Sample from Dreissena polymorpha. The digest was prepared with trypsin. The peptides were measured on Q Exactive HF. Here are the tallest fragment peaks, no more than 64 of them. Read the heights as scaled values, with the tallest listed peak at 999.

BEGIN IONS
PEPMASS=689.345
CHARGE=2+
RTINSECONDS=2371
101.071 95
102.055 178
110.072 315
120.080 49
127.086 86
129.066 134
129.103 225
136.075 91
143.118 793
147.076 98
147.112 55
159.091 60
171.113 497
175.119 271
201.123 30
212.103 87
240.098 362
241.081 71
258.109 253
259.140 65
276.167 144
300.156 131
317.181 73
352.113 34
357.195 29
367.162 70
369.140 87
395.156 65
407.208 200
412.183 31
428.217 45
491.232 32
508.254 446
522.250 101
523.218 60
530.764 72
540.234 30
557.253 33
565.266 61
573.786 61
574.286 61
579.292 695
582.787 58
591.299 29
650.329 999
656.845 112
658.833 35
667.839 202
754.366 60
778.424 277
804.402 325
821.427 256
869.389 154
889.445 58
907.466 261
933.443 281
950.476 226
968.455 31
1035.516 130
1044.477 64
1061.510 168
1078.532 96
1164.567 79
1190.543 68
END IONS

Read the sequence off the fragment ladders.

Precursor m/z 689.345, charge 2+, neutral mass 1376.675 Da.

With water plus a proton (19.018) as the starting point, the y ladder from the C-terminus reads:
y1 175.119: +156.101 = R
y2 276.167: +101.048 = T
y3 407.208: +131.041 = M
y4 508.254: +101.046 = T
y5 579.292: +71.038 = A
y6 650.329: +71.037 = A
y7 821.427: +171.098 = K(+43.01)
y8 950.476: +129.049 = E
y9 1078.532: +128.056 = Q
Difference between MH+ and the last y ion: 299.15 = perhaps L/I + W (order unknown)

b ions read from the N-terminal end; the starting point is a proton (1.007):
b2 171.113: +170.106 = perhaps A + V, or G + L/I (order unknown)
b3 300.156: +129.043 = E
b4 428.217: +128.061 = Q
b5 557.253: +129.036 = E

These steps get as far as [170.106 Da]EQEK(+43.01)AATMTR, leaving the gaps open.

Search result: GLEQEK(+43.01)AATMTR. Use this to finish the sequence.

- GL: calculated 170.106, observed 170.106
Its calculated mass is 1376.672 Da, and the precursor gives 1376.675.

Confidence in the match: strong
Assignments:
| m/z | ion |
|---|---|
| 175.119 | y1 |
| 276.167 | y2 |
| 407.208 | y3 |
| 508.254 | y4 |
| 579.292 | y5 |
| 650.329 | y6 |
| 821.427 | y7 |
| 950.476 | y8 |
| 1078.532 | y9 |
| 171.113 | b2 |
| 300.156 | b3 |
| 428.217 | b4 |
| 557.253 | b5 |
| 259.140 | y2-NH3 |
| 491.232 | y4-NH3 |
| 804.402 | y7-NH3 |
| 933.443 | y8-NH3 |
| 1061.510 | y9-NH3 |
| 530.764 | y9-H2O++ |
| 1190.543 | y10-NH3 |
| 540.234 | b5-NH3 |
| 143.118 | a2 |
| 240.098 | int. EQ-H2O |
| 258.109 | int. EQ |
| 101.071 | Imm-Q |
| 102.055 | Imm-E |